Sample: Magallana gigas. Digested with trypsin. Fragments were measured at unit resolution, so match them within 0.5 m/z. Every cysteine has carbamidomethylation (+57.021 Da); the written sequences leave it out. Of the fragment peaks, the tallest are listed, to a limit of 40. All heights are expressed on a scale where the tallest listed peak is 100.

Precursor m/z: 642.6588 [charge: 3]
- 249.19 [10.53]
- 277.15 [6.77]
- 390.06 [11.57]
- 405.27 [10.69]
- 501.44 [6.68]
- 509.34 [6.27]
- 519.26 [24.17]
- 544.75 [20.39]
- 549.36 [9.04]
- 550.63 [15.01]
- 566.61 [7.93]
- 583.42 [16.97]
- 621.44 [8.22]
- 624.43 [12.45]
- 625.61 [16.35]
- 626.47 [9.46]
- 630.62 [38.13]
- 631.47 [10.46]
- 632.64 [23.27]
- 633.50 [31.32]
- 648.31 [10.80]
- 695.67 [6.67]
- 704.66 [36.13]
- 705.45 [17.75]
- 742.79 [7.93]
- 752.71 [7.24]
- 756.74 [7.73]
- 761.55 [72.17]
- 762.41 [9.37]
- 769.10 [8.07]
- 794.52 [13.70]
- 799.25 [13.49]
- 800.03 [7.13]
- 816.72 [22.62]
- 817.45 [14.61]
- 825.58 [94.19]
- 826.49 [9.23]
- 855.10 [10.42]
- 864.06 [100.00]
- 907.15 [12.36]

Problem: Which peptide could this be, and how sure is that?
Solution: LYQIEFDKQLEESQR - very strong

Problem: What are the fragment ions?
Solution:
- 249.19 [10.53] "a2"
- 277.15 [6.77] "b2"
- 390.06 [11.57] "y3"
- 405.27 [10.69] "b3"
- 501.44 [6.68] "?"
- 509.34 [6.27] "y8^2"
- 519.26 [24.17] "y4"
- 544.75 [20.39] "?"
- 549.36 [9.04] "?"
- 550.63 [15.01] "?"
- 566.61 [7.93] "?"
- 583.42 [16.97] "b9^2"
- 621.44 [8.22] "?"
- 624.43 [12.45] "?"
- 625.61 [16.35] "?"
- 626.47 [9.46] "?"
- 630.62 [38.13] "?"
- 631.47 [10.46] "?"
- 632.64 [23.27] "?"
- 633.50 [31.32] "?"
- 648.31 [10.80] "y5"
- 695.67 [6.67] "?"
- 704.66 [36.13] "b11^2"
- 705.45 [17.75] "?"
- 742.79 [7.93] "?"
- 752.71 [7.24] "?"
- 756.74 [7.73] "?"
- 761.55 [72.17] "y6 or y12^2"
- 762.41 [9.37] "?"
- 769.10 [8.07] "b12^2"
- 794.52 [13.70] "b6"
- 799.25 [13.49] "?"
- 800.03 [7.13] "?"
- 816.72 [22.62] "?"
- 817.45 [14.61] "?"
- 825.58 [94.19] "y13^2"
- 826.49 [9.23] "?"
- 855.10 [10.42] "?"
- 864.06 [100.00] "?"
- 907.15 [12.36] "y14^2"

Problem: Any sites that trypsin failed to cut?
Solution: 1, after K8.

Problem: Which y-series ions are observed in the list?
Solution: y3, y4, y5, y8, y13 and y14.